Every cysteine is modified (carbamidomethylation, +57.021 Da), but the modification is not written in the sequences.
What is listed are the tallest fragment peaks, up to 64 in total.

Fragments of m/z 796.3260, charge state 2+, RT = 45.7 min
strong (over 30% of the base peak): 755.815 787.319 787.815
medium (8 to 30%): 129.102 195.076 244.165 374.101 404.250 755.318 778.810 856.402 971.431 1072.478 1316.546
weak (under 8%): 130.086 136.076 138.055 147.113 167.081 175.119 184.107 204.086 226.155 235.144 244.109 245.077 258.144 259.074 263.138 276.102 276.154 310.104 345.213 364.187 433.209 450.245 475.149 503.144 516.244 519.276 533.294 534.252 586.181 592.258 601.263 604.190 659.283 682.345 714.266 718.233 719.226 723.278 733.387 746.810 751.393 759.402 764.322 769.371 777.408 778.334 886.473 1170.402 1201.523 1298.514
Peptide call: QM[+15.9949]DETDSSYDKEK
Confidence: 0.99
Also possible: n/a
Monoisotopic mass: 1590.6355 Da
Precursor mass error: +1.2 ppm
Share of listed intensity explained: 62%
Bond coverage: 11 of 12
Fragment ions:
- precursor-NH3(2+), 787.82
- precursor-H2O(2+), 787.32
- y7, 856.40
- y3, 404.25
- b3-NH3, 374.10
- y11, 1316.55
- y9, 1072.48
- y8, 971.43
- y1-H2O, 129.10
- b2-NH3, 259.07
- precursor-CH4SO(2+), 764.32
- int(DE), 245.08
- b2, 276.10
- y6, 769.37
- y4, 519.28
- y2, 276.15
- y1, 147.11
- b4-NH3, 503.14
- b12-H2O(2+), 714.27
- y5, 682.35
- b5-NH3, 604.19
- y10, 1201.52
- y2-H2O, 258.14
- y1-NH3, 130.09
- y10(2+), 601.26
- y10-H2O(2+), 592.26
- b6-H2O, 718.23
- b12(2+), 723.28
- b6-NH3, 719.23
- imm Y, 136.08

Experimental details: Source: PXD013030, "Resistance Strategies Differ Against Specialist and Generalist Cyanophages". The sample: organism: Synechococcus; treatment: cyanophage infection. Digestion was done with trypsin. The mass spectrometer used was Q Exactive, with HCD as the fragmentation method.